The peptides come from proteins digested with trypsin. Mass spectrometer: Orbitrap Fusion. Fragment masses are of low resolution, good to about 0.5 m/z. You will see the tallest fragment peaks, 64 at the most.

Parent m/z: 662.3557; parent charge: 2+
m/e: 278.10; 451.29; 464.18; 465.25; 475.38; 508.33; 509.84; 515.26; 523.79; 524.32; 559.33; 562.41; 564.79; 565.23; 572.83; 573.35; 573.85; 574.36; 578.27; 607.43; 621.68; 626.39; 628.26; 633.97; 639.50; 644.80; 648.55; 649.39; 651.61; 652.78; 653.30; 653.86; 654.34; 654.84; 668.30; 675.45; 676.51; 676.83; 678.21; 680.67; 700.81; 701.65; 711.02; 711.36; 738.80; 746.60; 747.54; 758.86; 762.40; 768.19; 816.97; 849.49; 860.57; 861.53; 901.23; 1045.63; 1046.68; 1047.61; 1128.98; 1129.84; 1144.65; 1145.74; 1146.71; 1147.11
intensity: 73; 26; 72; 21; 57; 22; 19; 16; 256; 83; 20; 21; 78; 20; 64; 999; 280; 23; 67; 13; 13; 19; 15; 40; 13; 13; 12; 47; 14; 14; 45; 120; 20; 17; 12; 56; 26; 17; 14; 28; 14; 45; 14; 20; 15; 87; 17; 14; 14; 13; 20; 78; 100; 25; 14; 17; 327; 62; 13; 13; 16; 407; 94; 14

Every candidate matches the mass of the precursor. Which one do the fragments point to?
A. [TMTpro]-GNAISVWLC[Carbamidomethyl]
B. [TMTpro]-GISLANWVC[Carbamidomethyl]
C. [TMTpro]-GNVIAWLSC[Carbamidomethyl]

Result: B, [TMTpro]-GISLANWVC[Carbamidomethyl].

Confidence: 0.99
Marked peaks:
278.10 → y2
464.18 → y3
465.25 → y3+i
475.38 → b2
562.41 → b3
578.27 → y4
649.39 → y5
675.45 → b4
676.51 → b4+i
746.60 → b5
747.54 → b5+i
849.49 → y7
860.57 → b6
861.53 → b6+i
1046.68 → b7
1047.61 → b7+i
1145.74 → b8
1146.71 → b8+i